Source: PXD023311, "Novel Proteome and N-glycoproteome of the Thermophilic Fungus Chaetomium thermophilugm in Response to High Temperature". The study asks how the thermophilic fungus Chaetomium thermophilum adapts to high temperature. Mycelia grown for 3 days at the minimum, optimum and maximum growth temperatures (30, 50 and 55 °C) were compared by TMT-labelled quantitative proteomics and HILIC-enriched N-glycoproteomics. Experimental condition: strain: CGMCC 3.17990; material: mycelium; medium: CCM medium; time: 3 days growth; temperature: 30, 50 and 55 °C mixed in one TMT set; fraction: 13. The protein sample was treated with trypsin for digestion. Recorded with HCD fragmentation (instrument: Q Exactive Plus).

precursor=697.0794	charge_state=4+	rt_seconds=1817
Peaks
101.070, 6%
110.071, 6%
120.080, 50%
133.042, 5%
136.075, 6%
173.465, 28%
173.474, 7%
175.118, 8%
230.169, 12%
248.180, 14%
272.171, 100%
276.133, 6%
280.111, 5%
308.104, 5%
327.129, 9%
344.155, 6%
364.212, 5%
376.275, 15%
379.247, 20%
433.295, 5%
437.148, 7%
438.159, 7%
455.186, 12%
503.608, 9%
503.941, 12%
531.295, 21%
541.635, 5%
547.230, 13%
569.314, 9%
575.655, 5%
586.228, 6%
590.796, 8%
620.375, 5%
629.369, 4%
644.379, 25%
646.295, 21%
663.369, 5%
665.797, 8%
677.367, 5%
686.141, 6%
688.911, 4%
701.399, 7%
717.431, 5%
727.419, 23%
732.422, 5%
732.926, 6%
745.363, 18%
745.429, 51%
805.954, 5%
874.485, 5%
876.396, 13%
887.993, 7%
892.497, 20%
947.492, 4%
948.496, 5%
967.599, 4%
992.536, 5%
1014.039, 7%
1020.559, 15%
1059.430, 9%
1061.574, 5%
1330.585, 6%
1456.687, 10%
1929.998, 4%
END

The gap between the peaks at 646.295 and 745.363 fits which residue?
That is a gap of 99.068, so it matches valine (V) (residue mass 99.068).

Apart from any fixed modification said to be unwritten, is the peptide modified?
Yes, it carries a TMT 6/10/11-plex tag on the N-terminus, carbamidomethylation on C8 and carbamidomethylation on C18.

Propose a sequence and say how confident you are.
{"[TMT6plex]-VSDLTFQC[Carbamidomethyl]FEPNNQMVVC[Carbamidomethyl]DPR": "99%"}

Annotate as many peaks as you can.
101.07 imm. Q
120.08 imm. F
133.04 imm. C(cam)
175.12 y1
230.17 cleaved tag
272.17 y2
276.13 internal-FQ
280.11 internal-C[Carbamidomethyl]F-CO
308.10 internal-C[Carbamidomethyl]F
437.15 internal-C[Carbamidomethyl]FE
455.19 internal-EPNN
531.30 b3
547.23 y4
644.38 b4
646.30 y5
717.43 a5
727.42 b5-H2O
745.36 y6
745.43 b5
874.49 b6-H2O
876.40 y7
892.50 b6
1020.56 b7
1456.69 b10

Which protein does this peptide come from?
Tubulin alpha chain (CTHT_0073290, G0SHT4, Chaetomium thermophilum), residues 289 to 309.

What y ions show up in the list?
y1, y2, y4, y5, y6 and y7.

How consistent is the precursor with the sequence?
Using the theoretical m/z of 697.0791, one obtains an error of +0.4 ppm.